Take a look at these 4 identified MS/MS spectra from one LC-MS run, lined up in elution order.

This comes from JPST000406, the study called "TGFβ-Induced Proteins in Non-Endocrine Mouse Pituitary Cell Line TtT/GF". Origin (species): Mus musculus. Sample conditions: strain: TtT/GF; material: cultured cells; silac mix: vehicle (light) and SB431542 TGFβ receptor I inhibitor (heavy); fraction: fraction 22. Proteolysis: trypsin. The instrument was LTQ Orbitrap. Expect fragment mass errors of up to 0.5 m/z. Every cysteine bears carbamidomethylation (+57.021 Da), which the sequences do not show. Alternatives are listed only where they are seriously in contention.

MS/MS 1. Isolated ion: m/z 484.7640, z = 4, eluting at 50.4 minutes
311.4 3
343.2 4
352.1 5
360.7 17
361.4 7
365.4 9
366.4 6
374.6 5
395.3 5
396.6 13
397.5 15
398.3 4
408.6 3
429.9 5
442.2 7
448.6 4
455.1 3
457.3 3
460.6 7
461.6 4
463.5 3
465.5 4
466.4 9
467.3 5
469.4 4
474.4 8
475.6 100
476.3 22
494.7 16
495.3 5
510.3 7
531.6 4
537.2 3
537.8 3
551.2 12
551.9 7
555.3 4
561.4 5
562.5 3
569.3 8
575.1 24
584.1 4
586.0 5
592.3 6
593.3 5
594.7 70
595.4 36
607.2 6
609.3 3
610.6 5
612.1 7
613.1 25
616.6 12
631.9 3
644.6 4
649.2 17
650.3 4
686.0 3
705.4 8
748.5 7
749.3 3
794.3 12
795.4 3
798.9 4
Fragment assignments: 794.3 y8 | 551.2 y11^2 | 594.7 y12^2 | 575.1 y18^3 | 613.1 y19^3 | 649.2 b7 | 748.5 b8 | 705.4 b15^2 | 650.3 b7 13C | 749.3 b8 13C | 795.4 y8 13C
Likeliest peptide: VNIHGGAVSLGHPIGMSGAR[Label:13C(6)]
How sure: 0.99
Intensity explained: 29%
Precursor neutral mass: 1935.027 Da
Order not shown by the fragments: I3-A7, L10-H12, P13-G15, M16-R20

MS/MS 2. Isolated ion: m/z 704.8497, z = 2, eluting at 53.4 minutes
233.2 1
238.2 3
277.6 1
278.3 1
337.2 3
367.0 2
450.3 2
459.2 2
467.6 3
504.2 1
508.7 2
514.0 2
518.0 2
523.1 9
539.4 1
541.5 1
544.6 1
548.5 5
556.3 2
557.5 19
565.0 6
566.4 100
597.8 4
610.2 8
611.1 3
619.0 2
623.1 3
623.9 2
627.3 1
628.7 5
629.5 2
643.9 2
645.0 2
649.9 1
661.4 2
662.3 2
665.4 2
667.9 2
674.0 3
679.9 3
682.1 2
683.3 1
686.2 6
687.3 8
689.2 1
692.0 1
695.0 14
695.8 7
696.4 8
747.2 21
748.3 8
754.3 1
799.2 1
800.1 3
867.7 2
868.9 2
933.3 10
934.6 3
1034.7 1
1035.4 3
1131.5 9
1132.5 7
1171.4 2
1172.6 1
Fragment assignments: 238.2 y2 | 337.2 y3 | 610.2 y5 | 747.2 y6 | 933.3 y7 | 1131.5 y9 | 566.4 y9^2 | 623.1 y10^2 | 557.5 y9-18^2 | 611.1 y5 13C | 748.3 y6 13C | 1132.5 y9 13C
Likeliest peptide: YNPTWHCIVGR[Label:13C(6)]
How sure: 0.99
Intensity explained: 57%
Precursor neutral mass: 1407.685 Da
Order not shown by the fragments: P3-T4, C7-I8, G10-R11

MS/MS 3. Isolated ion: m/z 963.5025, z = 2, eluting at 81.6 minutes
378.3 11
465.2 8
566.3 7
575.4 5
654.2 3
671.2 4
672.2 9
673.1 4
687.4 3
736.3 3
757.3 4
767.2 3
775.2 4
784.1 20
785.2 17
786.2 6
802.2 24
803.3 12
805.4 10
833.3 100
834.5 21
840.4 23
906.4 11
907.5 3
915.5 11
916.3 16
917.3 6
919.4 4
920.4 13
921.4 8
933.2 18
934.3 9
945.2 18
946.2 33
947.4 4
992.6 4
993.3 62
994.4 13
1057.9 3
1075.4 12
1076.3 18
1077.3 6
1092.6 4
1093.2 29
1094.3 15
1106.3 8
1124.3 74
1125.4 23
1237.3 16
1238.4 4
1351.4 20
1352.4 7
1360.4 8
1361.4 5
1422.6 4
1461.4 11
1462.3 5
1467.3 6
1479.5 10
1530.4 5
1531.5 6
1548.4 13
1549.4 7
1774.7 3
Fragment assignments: 465.2 y5 | 566.3 y6 | 736.3 y8 | 833.3 y9 | 993.3 y10 | 1124.3 y11 | 1237.3 y12 | 1351.4 y13 | 1422.6 y14 | 1479.5 y15 | 840.4 y17^2 | 802.2 b8 | 933.2 b9 | 1093.2 b10 | 1360.4 b13 | 1461.4 b14 | 1548.4 b15 | 1106.3 y11-18 | 671.2 b7-18 | 672.2 b7-17 | 916.3 b9-17 | 1075.4 b10-18 | 1076.3 b10-17 | 1530.4 b15-18 | 1531.5 b15-17 | 784.1 b8-18 or y16^2 | 673.1 b7-17 13C | 803.3 b8 13C | 917.3 b9-17 13C | 934.3 b9 13C | 994.4 y10 13C | 1077.3 b10-17 13C | 1094.3 b10 13C | 1125.4 y11 13C | 1238.4 y12 13C | 1352.4 y13 13C | 1361.4 b13 13C | 1462.3 b14 13C | 1549.4 b15 13C
Likeliest peptide: FVLSGANIMCPGLTSPGAK[Label:13C(6)]
How sure: 0.99
Intensity explained: 75%
Precursor neutral mass: 1924.990 Da
Order not shown by the fragments: F1-V2, L3-S4, G12-L13, P16-K19

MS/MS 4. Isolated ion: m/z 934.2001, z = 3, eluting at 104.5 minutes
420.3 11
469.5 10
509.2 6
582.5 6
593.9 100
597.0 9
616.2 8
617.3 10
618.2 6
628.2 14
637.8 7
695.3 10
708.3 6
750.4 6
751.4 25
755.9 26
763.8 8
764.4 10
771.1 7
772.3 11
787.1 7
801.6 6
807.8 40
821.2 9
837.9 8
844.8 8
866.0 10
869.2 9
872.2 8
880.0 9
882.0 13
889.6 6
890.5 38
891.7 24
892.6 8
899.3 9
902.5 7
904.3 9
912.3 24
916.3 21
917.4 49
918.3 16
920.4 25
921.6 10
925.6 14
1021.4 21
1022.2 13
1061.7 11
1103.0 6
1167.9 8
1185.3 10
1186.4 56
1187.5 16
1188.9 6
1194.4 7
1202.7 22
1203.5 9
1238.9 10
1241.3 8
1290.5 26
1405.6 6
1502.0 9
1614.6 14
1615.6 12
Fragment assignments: 1186.4 y14 | 593.9 y14^2 | 755.9 y18^2 | 890.5 y21^2 | 1103.0 y25^2 | 597.0 b6 | 920.4 b9 | 1021.4 b10 | 1290.5 b13 | 751.4 b16^2 | 1614.6 b17 | 807.8 b17^2 | 1238.9 b28^2 | 904.3 y11-17 | 902.5 b9-18 | 1187.5 y14 13C | 1615.6 b17 13C
Likeliest peptide: AVTPPMPLLTPATPGGLPPAAAVAAAAATAK[Label:13C(6)]
How sure: 0.90
Intensity explained: 46%
Precursor neutral mass: 2799.578 Da
Order not shown by the fragments: A1-M6, P7-L9, P11-T13, P14-G16, P18-A28, T29-K31